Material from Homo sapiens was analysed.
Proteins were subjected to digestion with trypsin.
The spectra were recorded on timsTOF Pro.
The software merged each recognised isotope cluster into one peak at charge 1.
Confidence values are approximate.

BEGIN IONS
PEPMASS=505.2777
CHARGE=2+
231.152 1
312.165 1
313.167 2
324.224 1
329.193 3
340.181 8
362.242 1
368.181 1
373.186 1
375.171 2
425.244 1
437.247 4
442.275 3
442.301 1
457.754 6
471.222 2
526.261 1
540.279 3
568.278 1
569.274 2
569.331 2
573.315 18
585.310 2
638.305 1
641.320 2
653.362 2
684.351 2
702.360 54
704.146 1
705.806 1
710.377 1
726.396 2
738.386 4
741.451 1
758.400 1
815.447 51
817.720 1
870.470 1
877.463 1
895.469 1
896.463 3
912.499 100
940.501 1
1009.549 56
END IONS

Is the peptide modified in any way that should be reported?
None to report.

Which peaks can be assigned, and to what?
  329.193 y3 +GPR
  442.275 y4 +L
  573.315 y5 +M
  702.360 y6 +E
  815.447 y7 +L
  912.499 y8 +P
  437.247 b4
  568.278 b5 +M
  738.386 b7 +LG
  312.165 y3-NH3
  425.244 y4-NH3
  684.351 y6-H2O
  895.469 y8-NH3
  1009.549 p

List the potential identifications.
PPLEMLGPR, 99%

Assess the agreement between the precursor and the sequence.
The m/z should be 505.2786 in theory, so the error is -1.8 ppm.